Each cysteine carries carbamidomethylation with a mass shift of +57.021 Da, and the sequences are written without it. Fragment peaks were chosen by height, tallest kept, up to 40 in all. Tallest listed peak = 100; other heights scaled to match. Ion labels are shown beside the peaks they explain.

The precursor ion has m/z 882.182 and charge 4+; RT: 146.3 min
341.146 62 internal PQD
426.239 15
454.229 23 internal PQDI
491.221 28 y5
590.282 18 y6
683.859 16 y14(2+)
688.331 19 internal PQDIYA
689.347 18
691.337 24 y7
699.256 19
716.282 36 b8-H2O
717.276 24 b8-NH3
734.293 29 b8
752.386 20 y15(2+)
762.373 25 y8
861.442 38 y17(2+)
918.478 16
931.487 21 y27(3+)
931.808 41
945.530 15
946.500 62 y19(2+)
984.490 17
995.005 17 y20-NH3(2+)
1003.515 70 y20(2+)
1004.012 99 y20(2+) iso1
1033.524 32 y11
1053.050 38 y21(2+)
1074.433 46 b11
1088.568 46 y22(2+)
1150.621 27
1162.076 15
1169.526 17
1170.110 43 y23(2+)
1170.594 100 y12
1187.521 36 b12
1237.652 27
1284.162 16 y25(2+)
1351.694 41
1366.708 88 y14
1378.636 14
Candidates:
* SN(deam)GTNTSAPQDIYAVNGIAFHPVHGTLATVGSDGR: 80%
* SNGTN(deam)TSAPQDIYAVNGIAFHPVHGTLATVGSDGR: 15%
Too few site-determining ions to place the modification firmly.

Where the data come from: Sample source (organism): Homo sapiens. The sample: strain: OVISE; material: cultured cells; genotype: ARID1A mutant with tet-inducible wild-type ARID1A; treatment: vehicle (DMSO); time: 96 h; medium: RPMI 1640 with 10% fetal calf serum. The digesting enzyme was trypsin. Fragmented using HCD.